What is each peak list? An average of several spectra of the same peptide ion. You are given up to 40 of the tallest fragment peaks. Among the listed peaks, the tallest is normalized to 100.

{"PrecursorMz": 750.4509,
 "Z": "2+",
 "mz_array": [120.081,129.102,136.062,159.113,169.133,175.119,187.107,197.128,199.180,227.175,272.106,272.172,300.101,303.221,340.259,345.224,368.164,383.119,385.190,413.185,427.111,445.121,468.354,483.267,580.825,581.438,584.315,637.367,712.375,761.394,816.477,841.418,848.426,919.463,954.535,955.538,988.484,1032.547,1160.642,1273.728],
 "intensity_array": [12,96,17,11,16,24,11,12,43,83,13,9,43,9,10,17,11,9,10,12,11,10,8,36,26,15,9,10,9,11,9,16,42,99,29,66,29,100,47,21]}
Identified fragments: 1032.547 -> y9; 919.463 -> y8; 227.175 -> b2; 1160.642 -> y10; 199.180 -> a2; 848.426 -> y7; 580.825 -> y10^2; 175.119 -> y1; 1273.728 -> y11; 345.224 -> y3; 581.438 -> b5; 761.394 -> y6; 340.259 -> b3; 637.367 -> y11^2; 468.354 -> b4
Proposed peptides:
* ILIKLASTWEGIR (prob. 0.99)
PTMs: none; Elemental formula: C70H118N18O18; Calculated monoisotopic mass: 1498.8871 Da; Protein match: Transaldolase A (talA, P0A867); Organism: Escherichia coli

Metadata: The specimen is from Escherichia coli. Fragmented by HCD.